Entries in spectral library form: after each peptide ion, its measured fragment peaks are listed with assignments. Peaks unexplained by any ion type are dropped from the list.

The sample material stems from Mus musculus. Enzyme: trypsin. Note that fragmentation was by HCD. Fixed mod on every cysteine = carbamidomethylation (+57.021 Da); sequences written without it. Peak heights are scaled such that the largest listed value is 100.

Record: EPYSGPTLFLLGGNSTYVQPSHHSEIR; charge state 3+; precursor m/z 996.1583
227.102 6 b2
288.203 15 y2
372.156 7 b3-H2O
459.187 6 b4-H2O
481.745 13 y8^2+
504.279 15 y4
516.208 8 b5-H2O
537.261 8 y9-NH3^2+
641.336 18 y5
714.312 13 b7-H2O
778.388 8 y6
827.396 11 b8-H2O
845.403 6 b8
856.417 16 y15^2+
884.921 58 y16^2+
941.463 44 y17^2+
962.481 100 y8
974.469 10 b9-H2O
990.473 7 prec-NH3^3+
992.468 7 b9
998.005 39 y18^2+
1063.028 11 y19-NH3^2+
1071.542 60 y19^2+
1073.509 6 y9-NH3
1090.539 39 y9
1105.542 8 b10
1128.088 13 y20^2+
1178.590 6 y21^2+
1189.610 24 y10
1218.630 12 b11
1227.141 23 y22^2+
1255.647 25 y23^2+
1290.635 6 y24-NH3^2+
1299.163 15 y24^2+
1352.676 16 y11
1380.691 11 y25^2+
1540.738 7 y13
1768.856 15 y16
1881.908 6 y17
P(correct): 0.99

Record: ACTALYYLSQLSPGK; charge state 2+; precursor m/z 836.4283
129.102 42 y1-H2O
136.076 62 imm Y
147.113 26 y1
204.134 21 y2
232.076 33 b2
242.113 29 int(SPG)
301.187 100 y3
315.109 34 b3-H2O
333.122 28 b3
386.148 40 b4-H2O
388.220 60 y4
404.159 21 b4
716.397 63 y7
829.477 31 y8
992.543 56 y9
1155.602 72 y10
1268.686 27 y11
P(correct): 0.99